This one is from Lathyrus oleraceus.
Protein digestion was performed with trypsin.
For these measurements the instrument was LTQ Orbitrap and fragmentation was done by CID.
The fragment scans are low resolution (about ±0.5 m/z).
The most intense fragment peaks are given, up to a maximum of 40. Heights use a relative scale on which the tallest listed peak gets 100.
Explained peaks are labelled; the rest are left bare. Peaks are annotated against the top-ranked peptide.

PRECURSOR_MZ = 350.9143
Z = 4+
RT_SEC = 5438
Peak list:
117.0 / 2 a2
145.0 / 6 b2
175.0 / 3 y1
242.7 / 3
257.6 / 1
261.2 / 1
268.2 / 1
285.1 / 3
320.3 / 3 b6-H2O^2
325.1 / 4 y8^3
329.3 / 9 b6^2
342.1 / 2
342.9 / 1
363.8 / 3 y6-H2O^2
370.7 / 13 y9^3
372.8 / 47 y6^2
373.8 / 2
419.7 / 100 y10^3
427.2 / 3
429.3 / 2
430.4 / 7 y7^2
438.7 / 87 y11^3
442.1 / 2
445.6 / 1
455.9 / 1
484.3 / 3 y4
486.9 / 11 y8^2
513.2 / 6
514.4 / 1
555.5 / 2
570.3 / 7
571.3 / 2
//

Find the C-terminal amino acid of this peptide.
Arginine [R].

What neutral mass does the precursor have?
First m/z − 1.00728, then × 4: 1399.628 Da.

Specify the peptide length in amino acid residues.
The peptide has 12 residues.

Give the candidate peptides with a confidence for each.
SGFHIDPYHGDR
Certainty: very strong

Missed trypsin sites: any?
None present.

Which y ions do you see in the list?
y1, y4, y6, y7, y8, y9, y10 and y11.

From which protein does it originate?
Sucrose synthase (Sus1, Q9T0M9, Pisum sativum), residues 706 to 717 (shared; other genes: 1).

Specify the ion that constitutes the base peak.
m/z 419.7 = y10^3; the last 10 residues (FHIDPYHGDR), charge 3+.